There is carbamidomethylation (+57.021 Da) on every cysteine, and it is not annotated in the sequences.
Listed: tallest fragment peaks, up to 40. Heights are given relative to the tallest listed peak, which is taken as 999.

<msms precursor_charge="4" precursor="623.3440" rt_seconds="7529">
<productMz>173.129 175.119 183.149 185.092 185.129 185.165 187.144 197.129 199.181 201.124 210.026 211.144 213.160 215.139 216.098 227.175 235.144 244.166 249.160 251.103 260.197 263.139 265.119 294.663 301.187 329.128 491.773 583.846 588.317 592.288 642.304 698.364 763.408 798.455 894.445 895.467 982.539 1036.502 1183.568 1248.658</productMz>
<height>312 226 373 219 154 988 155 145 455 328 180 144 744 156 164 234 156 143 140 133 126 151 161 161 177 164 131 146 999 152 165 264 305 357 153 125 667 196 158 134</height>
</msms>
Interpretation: VIIYQHPPWNFIPSPLPACIK
Certainty: fairly confident
Other candidates: none
Monoisotopic mass: 2489.3293 Da; Precursor error: +7.0 ppm; Explained intensity: 62%; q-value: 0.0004; From protein: Failed axon connections protein (PLOB_00025530, A0ABN8NQE3); Position in protein: 76-96; Organism: Porites lobata; Neutral mass: 2489.347 Da
What each peak is: internal IP-CO (183.15); internal PS (185.09); a(2) (185.17); internal II-CO (199.18); internal IP (211.14); b(2) (213.16); internal II (227.18); y(2) (260.20); y(5)++ (294.66); internal PAC (329.13); y(9)++ (491.77); y(5) (588.32); internal PPWNF (642.30); b(11)++ (698.36); y(7) (798.46); b(15)++ (895.47); y(9) (982.54); b(10) (1248.66)

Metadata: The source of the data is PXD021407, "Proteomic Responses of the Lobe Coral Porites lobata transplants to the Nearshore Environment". Species of origin: Porites lobata. Conditions of this sample: material: coral fragment; extract: host S9 post-mitochondrial protein fraction, tryptic digest. Digestion was done with trypsin. Instrument used: Q Exactive. Fragmentation used: HCD.